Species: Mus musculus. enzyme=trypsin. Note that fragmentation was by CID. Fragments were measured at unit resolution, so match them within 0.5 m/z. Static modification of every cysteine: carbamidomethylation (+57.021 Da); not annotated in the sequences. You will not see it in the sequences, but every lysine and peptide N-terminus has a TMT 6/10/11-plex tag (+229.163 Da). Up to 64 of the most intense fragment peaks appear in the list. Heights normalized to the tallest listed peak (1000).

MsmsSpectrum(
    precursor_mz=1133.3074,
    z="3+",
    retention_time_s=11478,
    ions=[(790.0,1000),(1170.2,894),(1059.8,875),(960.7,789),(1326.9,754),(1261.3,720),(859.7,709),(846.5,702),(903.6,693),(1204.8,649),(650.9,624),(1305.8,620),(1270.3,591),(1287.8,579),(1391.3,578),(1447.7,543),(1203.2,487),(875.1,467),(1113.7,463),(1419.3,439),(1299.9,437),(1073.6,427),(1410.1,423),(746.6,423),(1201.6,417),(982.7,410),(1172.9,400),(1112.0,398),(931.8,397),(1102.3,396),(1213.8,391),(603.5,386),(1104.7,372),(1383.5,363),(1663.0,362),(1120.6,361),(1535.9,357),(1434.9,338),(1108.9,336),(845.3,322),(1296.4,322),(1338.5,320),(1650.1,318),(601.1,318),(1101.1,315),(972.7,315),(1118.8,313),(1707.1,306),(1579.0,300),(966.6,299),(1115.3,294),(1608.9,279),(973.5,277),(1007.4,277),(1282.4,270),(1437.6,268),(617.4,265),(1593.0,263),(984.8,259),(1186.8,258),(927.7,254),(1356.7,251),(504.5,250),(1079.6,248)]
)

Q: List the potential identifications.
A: SEDKVIAVYDLGGGTFDISILEIQK (near certain, 99%)

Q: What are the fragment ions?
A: y2 = 504.5 | y3 = 617.4 | y4 = 746.6 | y5 = 859.7 | y6 = 972.7 | y7 = 1059.8 | y8 = 1172.9 | y9 = 1287.8 | y10 = 1434.9 | y11 = 1535.9 | y12 = 1593.0 | y13 = 1650.1 | y14 = 1707.1 | y22++ = 1419.3 | b10 = 1579.0 | b10++ = 790.0 | b12++ = 875.1 | b13++ = 903.6 | b15++ = 982.7 | b17++ = 1113.7 | b18++ = 1170.2 | b19++ = 1213.8 | b20++ = 1270.3 | b21++ = 1326.9 | b22++ = 1391.3 | b23++ = 1447.7